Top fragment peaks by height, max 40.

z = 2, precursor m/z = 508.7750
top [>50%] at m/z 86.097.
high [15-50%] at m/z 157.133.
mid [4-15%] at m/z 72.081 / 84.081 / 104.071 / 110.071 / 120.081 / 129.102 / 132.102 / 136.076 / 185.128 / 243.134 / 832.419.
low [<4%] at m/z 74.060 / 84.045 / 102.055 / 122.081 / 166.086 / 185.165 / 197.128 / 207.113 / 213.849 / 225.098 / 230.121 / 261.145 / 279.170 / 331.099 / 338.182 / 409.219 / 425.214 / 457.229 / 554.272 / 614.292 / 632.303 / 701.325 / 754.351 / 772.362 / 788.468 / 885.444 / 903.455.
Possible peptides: {"IASIHSFEL": 0.99}
PTMs: none
Molecular formula: C47H73N11O14
Calculated monoisotopic mass: 1015.5338 Da
Bonds covered: 5 of 8
Order not shown by the fragments: S3-I4, H5-F7
Peaks accounted for: 86.097 (immonium L/I) | 157.133 (a2) | 132.102 (y1) | 185.128 (b2) | 120.081 (immonium F) | 243.134 (y2-H2O) | 110.071 (immonium H) | 832.419 (y7) | 102.055 (immonium E) | 632.303 (y5) | 885.444 (b8) | 903.455 (y8) | 338.182 (internal SIH) | 409.219 (internal ASIH) | 425.214 (internal SIHS) | 84.045 (immonium E-H2O) | 261.145 (y2) | 225.098 (internal HS) | 614.292 (y5-H2O)

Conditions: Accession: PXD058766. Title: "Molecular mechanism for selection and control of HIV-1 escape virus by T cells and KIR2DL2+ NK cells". Species in the dataset: Homo sapiens and Human immunodeficiency virus 1. The sample: strain: CD4.221-C*12:02; material: B lymphoblastoid cells; treatment: HIV-1 NL4-3 PolV472A infection; genotype: virus Pol V472A mutant; time: 3 days post infection; extract: HLA class I peptides (W6/32 immunoprecipitation); fraction: odd fraction pool. The peptides were measured without protease digestion. The instrument was Q Exactive HF.